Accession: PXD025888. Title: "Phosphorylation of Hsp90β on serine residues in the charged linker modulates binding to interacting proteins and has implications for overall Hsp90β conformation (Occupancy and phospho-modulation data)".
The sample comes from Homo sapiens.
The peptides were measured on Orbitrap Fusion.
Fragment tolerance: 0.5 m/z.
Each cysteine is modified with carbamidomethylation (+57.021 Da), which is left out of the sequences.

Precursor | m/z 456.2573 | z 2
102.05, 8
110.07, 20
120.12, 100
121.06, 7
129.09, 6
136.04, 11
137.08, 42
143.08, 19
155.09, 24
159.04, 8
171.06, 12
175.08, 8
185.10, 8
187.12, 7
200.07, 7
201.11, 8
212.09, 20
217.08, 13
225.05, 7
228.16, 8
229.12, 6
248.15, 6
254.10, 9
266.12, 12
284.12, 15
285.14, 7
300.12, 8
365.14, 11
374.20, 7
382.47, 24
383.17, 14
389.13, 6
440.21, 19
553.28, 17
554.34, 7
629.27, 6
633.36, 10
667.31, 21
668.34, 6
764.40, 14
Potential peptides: {"FPNIGVEK[Label:13C(6)15N(2)]": 0.99}
Error: -0.4 ppm; Share of listed intensity explained: 38%; Protein match: Disintegrin and metalloproteinase domain-containing protein 10 (ADAM10, O14672); Precursor neutral mass: 910.500 Da; Order not fixed by the main ion series: none
Fragment annotation:
137.08: y1-18
155.09: y1
217.08: a2
266.12: y2-18
284.12: y2
365.14: y3-18
383.17: y3
440.21: y4
553.28: y5
554.34: y5 isotope
667.31: y6
668.34: y6 isotope
764.40: y7